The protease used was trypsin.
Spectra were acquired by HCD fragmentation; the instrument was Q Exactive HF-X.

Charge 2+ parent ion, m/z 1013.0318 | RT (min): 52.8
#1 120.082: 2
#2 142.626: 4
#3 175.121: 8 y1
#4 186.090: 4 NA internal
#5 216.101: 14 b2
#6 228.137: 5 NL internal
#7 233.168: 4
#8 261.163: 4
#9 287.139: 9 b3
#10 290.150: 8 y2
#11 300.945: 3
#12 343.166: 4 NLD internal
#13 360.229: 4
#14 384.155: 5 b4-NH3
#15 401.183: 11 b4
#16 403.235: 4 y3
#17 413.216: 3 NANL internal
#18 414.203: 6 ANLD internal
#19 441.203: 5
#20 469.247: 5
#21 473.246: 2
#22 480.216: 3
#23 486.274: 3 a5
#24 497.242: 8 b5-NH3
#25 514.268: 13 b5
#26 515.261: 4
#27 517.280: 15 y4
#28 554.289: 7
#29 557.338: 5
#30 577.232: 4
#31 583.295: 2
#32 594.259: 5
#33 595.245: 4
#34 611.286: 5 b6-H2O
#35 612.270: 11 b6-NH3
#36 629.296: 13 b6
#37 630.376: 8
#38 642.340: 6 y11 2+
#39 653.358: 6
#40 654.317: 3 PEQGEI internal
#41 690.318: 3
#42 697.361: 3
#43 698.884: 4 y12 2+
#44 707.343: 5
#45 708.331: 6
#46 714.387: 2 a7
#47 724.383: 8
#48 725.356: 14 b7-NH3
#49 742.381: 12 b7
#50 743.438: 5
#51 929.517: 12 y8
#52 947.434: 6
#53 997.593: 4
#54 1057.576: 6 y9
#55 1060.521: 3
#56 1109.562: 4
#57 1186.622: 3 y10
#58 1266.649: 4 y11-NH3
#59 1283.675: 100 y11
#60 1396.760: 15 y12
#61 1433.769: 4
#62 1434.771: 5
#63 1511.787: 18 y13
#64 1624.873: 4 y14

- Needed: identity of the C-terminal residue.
  Arginine (R)

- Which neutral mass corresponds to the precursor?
  Evaluating 2 × (m/z − 1.00728) gives 2024.049 Da.

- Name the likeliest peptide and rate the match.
  1. TNANLDLPEQGEIINIDR | 0.99

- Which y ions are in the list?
  y1, y2, y3, y4, y8, y9, y10, y11, y12, y13 and y14.

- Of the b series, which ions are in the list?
  b2, b3, b4, b5, b6 and b7.

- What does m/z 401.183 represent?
  The signal at m/z 401.183 corresponds to b4, namely the first 4 residues (TNAN), charge 1+.

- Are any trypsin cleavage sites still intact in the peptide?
  No.